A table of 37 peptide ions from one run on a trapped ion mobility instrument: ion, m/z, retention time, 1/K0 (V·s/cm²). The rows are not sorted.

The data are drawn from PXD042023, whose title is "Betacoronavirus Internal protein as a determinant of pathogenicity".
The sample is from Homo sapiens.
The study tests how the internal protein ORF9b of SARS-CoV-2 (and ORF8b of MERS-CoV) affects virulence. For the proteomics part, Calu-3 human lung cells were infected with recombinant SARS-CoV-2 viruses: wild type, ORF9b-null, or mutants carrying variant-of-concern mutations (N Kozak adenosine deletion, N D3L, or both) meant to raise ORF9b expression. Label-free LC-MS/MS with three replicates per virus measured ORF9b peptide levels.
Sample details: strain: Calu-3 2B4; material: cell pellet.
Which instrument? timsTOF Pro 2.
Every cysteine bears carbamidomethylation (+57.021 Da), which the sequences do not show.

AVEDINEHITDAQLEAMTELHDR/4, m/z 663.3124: 40.0 min, 1/K0 0.925
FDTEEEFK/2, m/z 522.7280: 23.9 min, 1/K0 0.856
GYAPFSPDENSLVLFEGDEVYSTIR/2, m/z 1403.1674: 52.5 min, 1/K0 1.382
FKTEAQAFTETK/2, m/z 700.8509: 19.5 min, 1/K0 0.982
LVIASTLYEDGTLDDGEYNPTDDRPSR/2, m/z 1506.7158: 41.6 min, 1/K0 1.503
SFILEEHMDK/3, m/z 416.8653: 27.5 min, 1/K0 0.775
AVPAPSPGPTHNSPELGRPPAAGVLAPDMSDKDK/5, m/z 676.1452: 32.0 min, 1/K0 0.997
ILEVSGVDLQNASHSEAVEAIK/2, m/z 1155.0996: 38.9 min, 1/K0 1.419
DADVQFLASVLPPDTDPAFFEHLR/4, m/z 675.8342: 54.1 min, 1/K0 0.978
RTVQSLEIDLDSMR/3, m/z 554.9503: 36.7 min, 1/K0 0.860
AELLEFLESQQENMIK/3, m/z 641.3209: 50.0 min, 1/K0 0.939
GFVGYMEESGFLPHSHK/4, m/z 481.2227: 37.2 min, 1/K0 0.795
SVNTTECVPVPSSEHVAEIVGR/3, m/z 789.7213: 36.1 min, 1/K0 0.968
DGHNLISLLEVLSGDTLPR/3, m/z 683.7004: 56.6 min, 1/K0 0.966
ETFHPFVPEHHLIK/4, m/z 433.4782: 26.4 min, 1/K0 0.773
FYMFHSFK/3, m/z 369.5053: 32.5 min, 1/K0 0.739
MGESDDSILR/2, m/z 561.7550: 24.5 min, 1/K0 0.869
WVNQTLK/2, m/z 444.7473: 18.2 min, 1/K0 0.799
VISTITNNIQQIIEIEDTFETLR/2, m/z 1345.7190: 56.7 min, 1/K0 1.394
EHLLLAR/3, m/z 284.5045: 17.4 min, 1/K0 0.692
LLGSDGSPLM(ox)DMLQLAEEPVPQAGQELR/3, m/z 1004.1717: 54.6 min, 1/K0 1.056
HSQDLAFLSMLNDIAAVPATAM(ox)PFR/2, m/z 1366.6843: 54.6 min, 1/K0 1.405
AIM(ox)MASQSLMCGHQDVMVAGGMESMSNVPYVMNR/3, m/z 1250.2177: 45.6 min, 1/K0 1.409
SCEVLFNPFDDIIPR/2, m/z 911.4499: 52.8 min, 1/K0 1.126
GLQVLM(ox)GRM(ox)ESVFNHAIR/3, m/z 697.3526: 40.4 min, 1/K0 0.944
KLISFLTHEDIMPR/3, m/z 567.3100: 37.6 min, 1/K0 0.922
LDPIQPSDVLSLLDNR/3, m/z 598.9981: 52.7 min, 1/K0 0.880
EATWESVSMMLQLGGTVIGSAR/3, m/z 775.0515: 55.4 min, 1/K0 1.024
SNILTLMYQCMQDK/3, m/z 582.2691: 49.1 min, 1/K0 0.822
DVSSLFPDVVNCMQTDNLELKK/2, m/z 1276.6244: 48.7 min, 1/K0 1.380
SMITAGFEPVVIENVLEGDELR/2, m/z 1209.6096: 54.9 min, 1/K0 1.281
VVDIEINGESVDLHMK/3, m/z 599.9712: 39.7 min, 1/K0 0.919
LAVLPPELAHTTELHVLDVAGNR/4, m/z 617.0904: 44.7 min, 1/K0 0.937
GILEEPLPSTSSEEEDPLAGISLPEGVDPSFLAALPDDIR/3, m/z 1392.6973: 57.8 min, 1/K0 1.220
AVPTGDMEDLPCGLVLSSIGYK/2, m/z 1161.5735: 50.6 min, 1/K0 1.268
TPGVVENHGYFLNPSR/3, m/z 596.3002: 30.1 min, 1/K0 0.883
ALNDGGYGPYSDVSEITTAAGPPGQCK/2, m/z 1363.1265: 40.7 min, 1/K0 1.376